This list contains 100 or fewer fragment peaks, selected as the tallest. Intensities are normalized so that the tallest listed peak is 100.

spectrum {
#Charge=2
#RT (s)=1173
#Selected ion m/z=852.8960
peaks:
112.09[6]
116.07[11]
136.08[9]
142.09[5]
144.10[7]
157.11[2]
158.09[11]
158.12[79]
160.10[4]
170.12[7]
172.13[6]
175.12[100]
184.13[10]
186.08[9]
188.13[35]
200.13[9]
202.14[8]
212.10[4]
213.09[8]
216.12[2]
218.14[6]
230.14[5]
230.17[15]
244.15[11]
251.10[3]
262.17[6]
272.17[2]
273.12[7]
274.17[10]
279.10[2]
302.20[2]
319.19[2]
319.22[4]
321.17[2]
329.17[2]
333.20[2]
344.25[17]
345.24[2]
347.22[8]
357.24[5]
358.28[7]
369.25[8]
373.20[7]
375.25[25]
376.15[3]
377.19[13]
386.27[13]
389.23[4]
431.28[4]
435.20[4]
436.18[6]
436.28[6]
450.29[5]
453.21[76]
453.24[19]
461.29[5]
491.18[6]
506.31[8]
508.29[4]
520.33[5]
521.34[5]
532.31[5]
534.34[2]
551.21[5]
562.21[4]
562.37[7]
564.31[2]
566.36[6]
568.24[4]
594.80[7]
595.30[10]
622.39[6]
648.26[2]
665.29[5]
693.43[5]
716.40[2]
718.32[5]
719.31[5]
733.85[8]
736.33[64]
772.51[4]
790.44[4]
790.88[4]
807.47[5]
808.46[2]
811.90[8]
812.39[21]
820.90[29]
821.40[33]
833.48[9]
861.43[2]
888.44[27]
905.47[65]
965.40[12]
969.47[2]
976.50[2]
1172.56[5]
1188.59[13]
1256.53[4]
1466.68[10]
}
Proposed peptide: (+229.16)-RYTM(+15.99)GDAPDYDR, 0.99
PTMs: a TMT 6/10/11-plex tag on the N-terminus and oxidation on M4
Formula: C69[13C]4H110N19[15N]O25S
Monoisotopic mass: 1703.7776 Da
Error: -0.1 ppm
Share of listed intensity explained: 48%
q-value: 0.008
Protein match: Glutathione S-transferase Mu 4 (Gstm4, Q8R5I6)
Species: Mus musculus
Labelled peaks:
175.12	y1
453.21	y3
905.47	b6-CH4SO
736.33	y6
821.40	precursor-CH4SO²⁺ iso1
820.90	precursor-CH4SO²⁺
230.17	intact tag
1188.59	b9-CH4SO
386.27	b1
158.09	y1-NH3
1466.68	b11-CH4SO
136.08	Imm-Y
273.12	y2-NH3
358.28	a1
112.09	Imm-R-NH3
491.18	PDYD internal
622.39	a3
436.18	y3-NH3
719.31	y6-NH3
665.29	y5
521.34	a2
551.21	y4-NH3
718.32	y6-H2O
532.31	b2-NH3
435.20	y3-H2O
790.44	b5-CH4SO
568.24	y4
376.15	PDY internal
969.47	b6
976.50	b7-CH4SO
157.11	y1-H2O
648.26	y5-NH3

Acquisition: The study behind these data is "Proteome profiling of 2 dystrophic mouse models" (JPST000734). The sample was taken from Mus musculus. Sample details: strain: C57BL/6 background; material: tibialis anterior muscle; health: mixed: healthy and Duchenne muscular dystrophy models; time: 16 weeks of age; multiplexed genotypes: wild type, mdx, mdx52 (3 mice each); fraction: IEF fraction 47. Cleaved with trypsin. Which instrument and fragmentation? Q Exactive and HCD.